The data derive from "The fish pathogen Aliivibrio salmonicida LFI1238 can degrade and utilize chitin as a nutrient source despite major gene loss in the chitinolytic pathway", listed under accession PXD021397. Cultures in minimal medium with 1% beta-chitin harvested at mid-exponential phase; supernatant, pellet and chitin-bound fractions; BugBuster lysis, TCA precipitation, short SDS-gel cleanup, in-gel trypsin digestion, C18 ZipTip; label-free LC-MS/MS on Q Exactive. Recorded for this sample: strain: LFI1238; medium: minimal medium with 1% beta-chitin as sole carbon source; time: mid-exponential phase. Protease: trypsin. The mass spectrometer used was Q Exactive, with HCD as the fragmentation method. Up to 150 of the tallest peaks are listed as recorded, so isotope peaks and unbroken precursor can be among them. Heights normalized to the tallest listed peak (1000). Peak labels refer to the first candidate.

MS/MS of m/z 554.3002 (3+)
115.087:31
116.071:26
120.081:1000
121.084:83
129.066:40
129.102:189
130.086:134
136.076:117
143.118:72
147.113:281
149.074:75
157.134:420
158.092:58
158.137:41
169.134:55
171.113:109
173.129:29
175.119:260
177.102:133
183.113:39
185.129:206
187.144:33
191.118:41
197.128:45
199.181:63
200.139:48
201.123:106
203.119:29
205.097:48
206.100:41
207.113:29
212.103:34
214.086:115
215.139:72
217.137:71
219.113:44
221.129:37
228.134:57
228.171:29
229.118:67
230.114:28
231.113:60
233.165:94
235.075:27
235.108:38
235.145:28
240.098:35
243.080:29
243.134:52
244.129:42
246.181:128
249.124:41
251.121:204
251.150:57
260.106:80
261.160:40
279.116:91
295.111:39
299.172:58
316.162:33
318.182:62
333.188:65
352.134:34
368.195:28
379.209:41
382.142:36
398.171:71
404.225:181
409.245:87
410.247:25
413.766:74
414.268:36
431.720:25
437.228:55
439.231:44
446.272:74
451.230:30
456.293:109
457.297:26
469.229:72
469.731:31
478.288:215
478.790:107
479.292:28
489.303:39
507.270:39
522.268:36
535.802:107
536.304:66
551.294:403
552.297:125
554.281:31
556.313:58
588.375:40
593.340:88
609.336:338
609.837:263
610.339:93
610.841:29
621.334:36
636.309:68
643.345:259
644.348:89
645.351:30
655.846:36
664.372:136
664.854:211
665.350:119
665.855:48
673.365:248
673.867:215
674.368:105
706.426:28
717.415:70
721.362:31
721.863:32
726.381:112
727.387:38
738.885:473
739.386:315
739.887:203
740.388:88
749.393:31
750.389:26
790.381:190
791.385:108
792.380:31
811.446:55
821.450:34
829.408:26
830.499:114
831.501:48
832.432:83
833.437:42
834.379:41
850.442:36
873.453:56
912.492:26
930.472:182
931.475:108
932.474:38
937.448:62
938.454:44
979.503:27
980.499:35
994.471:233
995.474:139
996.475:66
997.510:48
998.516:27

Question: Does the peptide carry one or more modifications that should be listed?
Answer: No modifications to list.

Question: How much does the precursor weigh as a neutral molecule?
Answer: The neutral mass is 1659.879 Da, from (m/z − 1.00728) × 3.

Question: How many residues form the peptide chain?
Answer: Residues: 14.

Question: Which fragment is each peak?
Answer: 120.081 Imm-F; 121.084 Imm-F isotope; 158.092 y1-NH3; 175.119 y1; 212.103 int ATG-H2O; 230.114 int ATG; 251.150 b2; 316.162 y3-NH3; 333.188 y3; 379.209 b3; 404.225 y4; 507.270 b4; 551.294 y5; 552.297 y5 isotope; 636.309 b5; 655.846 b11-H2O^2+; 664.372 y6; 664.854 b11^2+; 665.350 b11^2+ isotope; 665.855 b11^2+ 2nd isotope; 749.393 b6; 750.389 b6 isotope; 811.446 y7; 832.432 b7-H2O; 833.437 b7-H2O isotope; 850.442 b7; 912.492 y8; 979.503 b8-H2O; 997.510 b8; 998.516 b8 isotope

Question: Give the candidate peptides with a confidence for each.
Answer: LHQQELTFIFATGR [firm, 99%]